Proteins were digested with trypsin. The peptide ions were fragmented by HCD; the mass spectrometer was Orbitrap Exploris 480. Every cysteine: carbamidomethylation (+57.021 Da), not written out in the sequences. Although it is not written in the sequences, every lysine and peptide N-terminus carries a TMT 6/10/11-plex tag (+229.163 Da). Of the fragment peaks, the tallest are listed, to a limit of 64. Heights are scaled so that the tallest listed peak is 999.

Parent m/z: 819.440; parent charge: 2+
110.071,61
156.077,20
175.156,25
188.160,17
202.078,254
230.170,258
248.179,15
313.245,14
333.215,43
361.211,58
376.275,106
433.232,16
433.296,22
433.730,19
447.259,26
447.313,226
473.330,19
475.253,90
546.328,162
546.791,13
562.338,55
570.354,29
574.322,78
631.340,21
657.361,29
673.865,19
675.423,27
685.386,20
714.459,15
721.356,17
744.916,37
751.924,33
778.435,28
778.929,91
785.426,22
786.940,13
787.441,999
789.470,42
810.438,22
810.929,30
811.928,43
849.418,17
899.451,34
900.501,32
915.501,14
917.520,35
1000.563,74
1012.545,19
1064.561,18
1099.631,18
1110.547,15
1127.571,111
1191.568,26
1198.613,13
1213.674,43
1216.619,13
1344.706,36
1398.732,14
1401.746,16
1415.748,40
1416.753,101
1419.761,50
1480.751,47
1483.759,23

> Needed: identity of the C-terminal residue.
K, that is, lysine.

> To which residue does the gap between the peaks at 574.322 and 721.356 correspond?
Measured gap 147.034 versus residue mass 147.035: a match to methionine (M) with oxidation.

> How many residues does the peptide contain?
Length: 10 residues.

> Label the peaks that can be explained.
376.275 = y1 +K, 447.313 = y2 +A, 562.338 = y3 +D, 675.423 = y4 +L, 789.470 = y5 +N, 917.520 = y6 +Q, 1064.561 = y7 +M[Oxidation], 361.211 = b1 +M, 475.253 = b2 +N, 574.322 = b3 +V, 721.356 = b4 +M[Oxidation], 849.418 = b5 +Q, 1191.568 = b8 +NLD, 900.501 = y6-17, 1000.563 = y7-64, 1099.631 = y8-64, 1213.674 = y9-64, 657.361 = b4-64, 1012.545 = b7-64, 1127.571 = b8-64, 1198.613 = b9-64, 333.215 = a1, 447.259 = a2, 546.328 = a3, 787.441 = parent-64^2, 810.438 = parent-18^2, 810.929 = parent-17^2, 230.170 = whole tag

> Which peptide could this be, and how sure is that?
* MNVM[Oxidation]QNLDAK (0.99)

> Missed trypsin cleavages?
Zero missed sites.

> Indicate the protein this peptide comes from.
Ribosomal RNA small subunit methyltransferase H (rsmH, A0A411DSC1, Chryseobacterium indologenes), residues 121 to 130.

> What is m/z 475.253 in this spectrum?
Peak m/z 475.253 -> b2: the first 2 residues (MN), charge 1+.